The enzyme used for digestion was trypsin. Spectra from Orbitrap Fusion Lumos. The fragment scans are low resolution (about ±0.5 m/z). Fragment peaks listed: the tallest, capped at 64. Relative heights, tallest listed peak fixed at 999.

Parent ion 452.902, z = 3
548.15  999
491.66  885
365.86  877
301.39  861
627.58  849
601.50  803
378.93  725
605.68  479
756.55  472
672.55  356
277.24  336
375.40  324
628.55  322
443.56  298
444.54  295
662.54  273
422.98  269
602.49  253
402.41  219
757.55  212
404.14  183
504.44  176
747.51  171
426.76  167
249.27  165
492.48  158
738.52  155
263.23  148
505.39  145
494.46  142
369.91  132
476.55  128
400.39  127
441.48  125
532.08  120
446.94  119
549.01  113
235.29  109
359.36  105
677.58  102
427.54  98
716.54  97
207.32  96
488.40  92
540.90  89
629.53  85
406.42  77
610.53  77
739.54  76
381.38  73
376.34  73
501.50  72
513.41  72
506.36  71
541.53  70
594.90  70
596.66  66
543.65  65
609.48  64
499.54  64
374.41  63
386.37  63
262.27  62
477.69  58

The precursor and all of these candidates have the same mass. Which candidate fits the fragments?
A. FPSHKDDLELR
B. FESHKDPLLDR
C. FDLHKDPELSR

C, that is, FDLHKDPELSR.

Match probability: 0.99
Annotated peaks: 548.15 -> y9²⁺, 491.66 -> y8²⁺, 365.86 -> y9³⁺, 301.39 -> y5²⁺, 601.50 -> y5, 378.93 -> b6²⁺, 605.68 -> y10²⁺, 756.55 -> b6, 375.40 -> y3, 422.98 -> y7²⁺, 602.49 -> y5 13C, 757.55 -> b6 13C, 504.44 -> y4, 263.23 -> b2, 369.91 -> b6-H2O²⁺, 235.29 -> a2, 716.54 -> y6, 513.41 -> b4, 262.27 -> y2